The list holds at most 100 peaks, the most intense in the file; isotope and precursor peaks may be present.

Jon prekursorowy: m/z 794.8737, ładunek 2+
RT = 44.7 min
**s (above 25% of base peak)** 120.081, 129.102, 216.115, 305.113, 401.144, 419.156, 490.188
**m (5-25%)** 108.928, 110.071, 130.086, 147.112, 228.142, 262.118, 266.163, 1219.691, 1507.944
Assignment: (fo)-EFNAWASHKDEVK
Reliability: 40%
Labelled peaks: 110.071 immonium H, 120.081 immonium F, 129.102 y1-H2O+, 130.086 y1-NH3+, 147.112 y1+, 262.118 internal FN, 266.163 internal HK, 305.113 b2+, 401.144 b3-H2O+, 419.156 b3+, 490.188 b4+

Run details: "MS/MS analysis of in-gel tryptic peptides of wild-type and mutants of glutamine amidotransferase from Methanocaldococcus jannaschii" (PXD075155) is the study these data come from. The sample is from Methanocaldococcus jannaschii. The sample: material: purified recombinant glutamine amidotransferase, in-gel tryptic peptides; genotype: D110N substitution. The proteins underwent trypsin digestion. For these measurements the instrument was Q Exactive HF.